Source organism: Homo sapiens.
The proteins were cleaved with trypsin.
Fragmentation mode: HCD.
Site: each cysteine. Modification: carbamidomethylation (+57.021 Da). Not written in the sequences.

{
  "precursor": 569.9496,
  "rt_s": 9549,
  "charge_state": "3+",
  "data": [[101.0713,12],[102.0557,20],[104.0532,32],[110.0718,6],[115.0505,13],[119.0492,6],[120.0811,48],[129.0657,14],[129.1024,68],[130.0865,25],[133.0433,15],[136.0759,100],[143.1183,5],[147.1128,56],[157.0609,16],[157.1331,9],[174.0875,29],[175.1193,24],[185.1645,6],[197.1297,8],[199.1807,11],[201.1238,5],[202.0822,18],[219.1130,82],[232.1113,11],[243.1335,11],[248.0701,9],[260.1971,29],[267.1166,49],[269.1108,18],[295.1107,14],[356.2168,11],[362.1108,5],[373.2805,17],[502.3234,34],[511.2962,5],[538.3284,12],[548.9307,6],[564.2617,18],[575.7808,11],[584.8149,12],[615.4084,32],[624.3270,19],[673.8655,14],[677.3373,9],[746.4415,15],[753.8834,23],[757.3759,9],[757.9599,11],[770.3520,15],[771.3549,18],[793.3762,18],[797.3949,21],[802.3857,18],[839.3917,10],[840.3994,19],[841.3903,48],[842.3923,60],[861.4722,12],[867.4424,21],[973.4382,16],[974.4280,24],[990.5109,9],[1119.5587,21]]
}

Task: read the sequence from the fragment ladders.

The precursor ion (m/z 569.9496, charge 3+) has a neutral mass of 1706.827 Da.

y-ion series, C-terminus onward, starting at 19.018 (water plus a proton):
y1 147.1128: +128.0950 = K
y2 260.1971: +113.0843 = L/I
y3 373.2805: +113.0834 = L/I
y4 502.3234: +129.0429 = E
y5 615.4084: +113.0850 = L/I
y6 746.4415: +131.0331 = M
y7 861.4722: +115.0307 = D
y8 990.5109: +129.0387 = E
y9 1119.5587: +129.0478 = E
From: last y ion; to: whole peptide (MH+); difference: 588.28 = a stretch that the mass alone does not identify

b ions, from the N-terminus, starting at a proton (1.007):
b2 202.0822: +201.0749 = perhaps N + S (order unknown)
b3 362.1108: +160.0286 = C(+57.02)

Joining the ladders at b 362.1108 and y 1119.5587: 227.17 = perhaps K + V (order unknown)

Result: (201.0749 Da)C(227.17 Da)EEDMLELLK, incomplete where a mass is shown. L is written for L/I.

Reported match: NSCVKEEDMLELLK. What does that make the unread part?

201.0749 = NS (calculated 201.075)
227.17 = VK (calculated 227.163)
The whole peptide comes to 1706.822 Da, against 1706.827 measured.

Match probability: 99%
Peak identities:
ion	m/z
y1	147.1128
y2	260.1971
y3	373.2805
y4	502.3234
y5	615.4084
y6	746.4415
y7	861.4722
y8	990.5109
y9	1119.5587
y10 2+	624.3270
y11 2+	673.8655
y12 2+	753.8834
y13 2+	797.3949
b2	202.0822
b3	362.1108
y1-H2O	129.1024
y1-NH3	130.0865
a2	174.0875
internal LEL	356.2168
immonium E	102.0557
immonium M	104.0532
immonium C(cam)	133.0433